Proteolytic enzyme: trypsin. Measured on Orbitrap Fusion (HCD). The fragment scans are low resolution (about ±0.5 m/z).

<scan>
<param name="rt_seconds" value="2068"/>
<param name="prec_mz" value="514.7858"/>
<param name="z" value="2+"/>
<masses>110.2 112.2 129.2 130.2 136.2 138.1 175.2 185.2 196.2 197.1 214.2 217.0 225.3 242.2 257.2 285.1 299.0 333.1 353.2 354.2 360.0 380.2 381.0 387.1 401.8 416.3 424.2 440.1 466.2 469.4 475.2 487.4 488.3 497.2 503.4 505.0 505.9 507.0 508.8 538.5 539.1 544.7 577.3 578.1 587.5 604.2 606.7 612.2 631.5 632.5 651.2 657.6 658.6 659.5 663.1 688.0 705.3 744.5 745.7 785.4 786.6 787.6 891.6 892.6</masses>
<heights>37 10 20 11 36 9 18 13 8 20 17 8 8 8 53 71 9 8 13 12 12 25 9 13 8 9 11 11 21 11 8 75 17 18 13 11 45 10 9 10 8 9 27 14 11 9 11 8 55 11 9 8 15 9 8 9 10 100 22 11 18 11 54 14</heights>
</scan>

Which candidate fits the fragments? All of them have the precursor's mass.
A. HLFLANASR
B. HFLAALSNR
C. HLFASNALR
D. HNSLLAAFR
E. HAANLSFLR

Answer: B

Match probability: 98%
Ion assignments:
  744.5 y7
  285.1 b2
  631.5 y6
  891.6 y8
  257.2 a2
  505.9 precursor-H2O²⁺
  380.2 b3-H2O
  745.7 y7+i
  175.2 y1
  892.6 y8+i
  469.4 b4
  632.5 y6+i
  381.0 b3-H2O+i